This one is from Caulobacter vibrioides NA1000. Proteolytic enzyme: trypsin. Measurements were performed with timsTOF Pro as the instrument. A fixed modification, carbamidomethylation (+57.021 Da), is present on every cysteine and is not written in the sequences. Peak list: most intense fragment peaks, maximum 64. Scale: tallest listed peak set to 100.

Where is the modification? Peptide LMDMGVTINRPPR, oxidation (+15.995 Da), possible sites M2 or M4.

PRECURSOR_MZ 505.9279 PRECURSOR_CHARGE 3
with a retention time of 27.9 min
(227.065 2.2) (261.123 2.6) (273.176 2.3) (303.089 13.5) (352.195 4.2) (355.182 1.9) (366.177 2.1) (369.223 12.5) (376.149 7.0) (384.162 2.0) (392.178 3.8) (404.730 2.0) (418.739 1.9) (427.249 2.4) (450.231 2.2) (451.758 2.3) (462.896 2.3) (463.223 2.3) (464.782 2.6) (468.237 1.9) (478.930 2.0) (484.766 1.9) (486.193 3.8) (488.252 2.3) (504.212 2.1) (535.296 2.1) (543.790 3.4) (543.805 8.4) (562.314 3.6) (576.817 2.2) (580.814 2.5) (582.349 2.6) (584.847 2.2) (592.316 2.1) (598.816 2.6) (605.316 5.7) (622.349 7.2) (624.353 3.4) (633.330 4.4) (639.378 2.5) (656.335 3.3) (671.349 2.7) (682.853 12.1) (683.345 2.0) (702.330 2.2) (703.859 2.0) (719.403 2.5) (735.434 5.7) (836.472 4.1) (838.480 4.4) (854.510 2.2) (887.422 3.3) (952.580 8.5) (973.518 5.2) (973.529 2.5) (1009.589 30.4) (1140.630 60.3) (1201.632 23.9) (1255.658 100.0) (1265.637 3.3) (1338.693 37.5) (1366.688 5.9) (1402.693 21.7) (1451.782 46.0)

A fit to b3 at 376.149, y10 at 1140.630 and y11 at 1255.658 is obtained with M2 and not with M4. The modified residue is M2: LM[Oxidation]DMGVTINRPPR.

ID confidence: secure
Peak assignments: 261.123 = b2, 352.195 = y3-NH3, 369.223 = y3, 376.149 = b3, 418.739 = y7-NH3++, 427.249 = y7++, 468.237 = y12+++, 562.314 = y10-NH3++, 622.349 = y5-NH3, 639.378 = y5, 671.349 = b12++, 735.434 = y6-NH3, 836.472 = y7-NH3, 952.580 = y8, 1009.589 = y9, 1140.630 = y10, 1255.658 = y11, 1338.693 = y12-CH4SO, 1402.693 = y12